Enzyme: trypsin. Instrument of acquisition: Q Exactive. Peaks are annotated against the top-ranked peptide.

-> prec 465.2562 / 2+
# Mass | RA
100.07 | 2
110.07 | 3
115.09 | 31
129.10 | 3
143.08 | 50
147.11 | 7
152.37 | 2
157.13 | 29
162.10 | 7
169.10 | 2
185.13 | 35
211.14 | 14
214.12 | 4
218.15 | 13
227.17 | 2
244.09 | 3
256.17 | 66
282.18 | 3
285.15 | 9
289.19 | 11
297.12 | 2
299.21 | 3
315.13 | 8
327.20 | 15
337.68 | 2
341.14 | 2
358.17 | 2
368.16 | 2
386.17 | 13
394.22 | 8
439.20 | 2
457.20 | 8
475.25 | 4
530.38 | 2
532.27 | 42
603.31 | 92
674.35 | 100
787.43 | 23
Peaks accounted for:
y8: 674.35
y7: 603.31
b3: 256.17
b2: 143.08
y6: 532.27
int(AL): 185.13
a2: 115.09
int(AL-CO): 157.13
y9: 787.43
b4: 327.20
y2: 218.15
y3: 289.19
int(AGGE): 315.13
y9²⁺: 394.22
y1: 147.11
y5: 475.25
y1-H2O: 129.10
int(GGE): 244.09
a4: 299.21
y8²⁺: 337.68
Ranked matches: {"AALAAGGEAAK": "secure"}
Molecular formula: C39H68N12O14
Error: +0.1 ppm